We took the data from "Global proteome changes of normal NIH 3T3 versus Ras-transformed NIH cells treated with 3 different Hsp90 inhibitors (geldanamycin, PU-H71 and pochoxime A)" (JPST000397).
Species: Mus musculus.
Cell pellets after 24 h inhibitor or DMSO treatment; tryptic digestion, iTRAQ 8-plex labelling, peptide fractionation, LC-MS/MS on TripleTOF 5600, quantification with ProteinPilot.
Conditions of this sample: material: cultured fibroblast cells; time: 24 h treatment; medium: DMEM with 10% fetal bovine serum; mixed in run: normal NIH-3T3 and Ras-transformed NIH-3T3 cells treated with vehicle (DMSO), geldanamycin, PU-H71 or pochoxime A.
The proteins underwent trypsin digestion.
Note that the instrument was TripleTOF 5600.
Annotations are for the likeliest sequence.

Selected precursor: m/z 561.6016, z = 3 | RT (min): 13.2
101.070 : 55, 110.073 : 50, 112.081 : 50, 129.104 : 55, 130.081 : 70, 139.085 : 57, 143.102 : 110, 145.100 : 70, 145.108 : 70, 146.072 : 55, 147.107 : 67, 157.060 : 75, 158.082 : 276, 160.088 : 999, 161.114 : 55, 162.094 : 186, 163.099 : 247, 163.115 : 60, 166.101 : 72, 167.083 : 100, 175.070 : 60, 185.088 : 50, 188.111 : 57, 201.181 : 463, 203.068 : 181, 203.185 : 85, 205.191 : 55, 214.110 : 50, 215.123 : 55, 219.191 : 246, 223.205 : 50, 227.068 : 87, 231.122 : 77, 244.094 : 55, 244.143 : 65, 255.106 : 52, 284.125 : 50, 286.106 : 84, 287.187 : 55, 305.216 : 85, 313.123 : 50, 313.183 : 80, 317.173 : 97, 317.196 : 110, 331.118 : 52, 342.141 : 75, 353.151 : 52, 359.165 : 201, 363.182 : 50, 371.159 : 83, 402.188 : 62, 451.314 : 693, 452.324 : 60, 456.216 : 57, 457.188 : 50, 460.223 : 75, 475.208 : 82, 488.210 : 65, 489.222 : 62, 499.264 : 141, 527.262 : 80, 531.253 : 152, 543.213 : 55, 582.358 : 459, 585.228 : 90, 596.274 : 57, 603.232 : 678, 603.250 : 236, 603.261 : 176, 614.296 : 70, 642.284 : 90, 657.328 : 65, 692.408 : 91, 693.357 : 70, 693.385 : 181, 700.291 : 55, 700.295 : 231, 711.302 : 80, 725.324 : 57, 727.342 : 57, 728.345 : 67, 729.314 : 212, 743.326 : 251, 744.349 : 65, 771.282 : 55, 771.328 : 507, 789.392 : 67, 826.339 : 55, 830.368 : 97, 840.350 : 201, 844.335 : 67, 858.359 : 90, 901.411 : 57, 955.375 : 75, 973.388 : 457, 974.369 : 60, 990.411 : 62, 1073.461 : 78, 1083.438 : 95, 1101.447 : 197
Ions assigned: 451.31 y1 +K[iTRAQ8plex] | 582.36 y2 +M | 488.21 b4 | 603.23 b5 +D | 700.29 b6 +P | 771.33 b7 +A | 858.36 b8 +S | 973.39 b9 +D | 1101.45 b10 +Q | 692.41 y3-H2O | 693.39 y3-NH3 | 227.07 b2-H2O | 585.23 b5-H2O | 840.35 b8-H2O | 955.38 b9-H2O | 1083.44 b10-H2O | 830.37 a8 | 284.13 int. DPA | 359.17 int. DSR | 371.16 int. DPAS | 101.07 immonium Q
Leading candidate: [Acetyl]-SDSRDPASDQMK[iTRAQ8plex]
Certainty: confident, 99%
Molecular formula: C60[13C]7H111N20[15N]O27S
Monoisotopic mass: 1681.7884 Da
Bond coverage: 8 of 11
Protein: Catalase (Cat, P24270)
Protein positions: 2-13
Observed mass: 1681.783 Da
Order not fixed by the main ion series: S1-R4